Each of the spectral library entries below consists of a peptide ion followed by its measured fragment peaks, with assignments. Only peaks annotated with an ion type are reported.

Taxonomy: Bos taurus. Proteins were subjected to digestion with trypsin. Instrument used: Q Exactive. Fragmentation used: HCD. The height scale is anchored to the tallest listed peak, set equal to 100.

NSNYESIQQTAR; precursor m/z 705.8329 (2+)
174.087:14 a2
175.119:15 y1
185.056:10 b2-17
202.082:57 b2
246.156:11 y2
250.118:9 int NY-28
278.113:8 int NY
293.115:8 int YE
298.112:7 b3-18
299.098:11 b3-17
316.125:20 b3
347.203:14 y3
451.195:7 a4
458.231:6 y4-17
475.263:23 y4
479.186:11 b4
603.323:47 y5
716.406:26 y6
803.436:100 y7
932.478:96 y8
1095.542:54 y9
1209.578:21 y10
Confidence: high

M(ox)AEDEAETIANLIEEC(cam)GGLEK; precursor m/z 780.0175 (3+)
147.113:15 y1
219.079:14 b2
228.134:12 int GGL
299.173:13 int IAN
503.287:15 y5
663.320:18 y6
792.369:31 y7
875.300:29 b8-18
893.311:32 b8
903.380:15 y8-18
921.396:100 y8
987.468:13 y18-17(2+)
988.384:14 b9-18
1006.409:11 b9
1034.482:87 y9
1077.461:14 b10
1147.558:13 y10
1261.607:21 y11
1304.562:11 b12
1332.657:13 y12
Confidence: high

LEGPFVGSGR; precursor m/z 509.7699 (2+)
175.119:37 y1
215.139:51 a2
243.133:26 b2
302.148:14 y3-17
360.196:23 y7(2+)
376.194:59 y4
475.263:30 y5
622.332:26 y6
719.384:23 y7
776.406:95 y8
905.454:100 y9
Confidence: high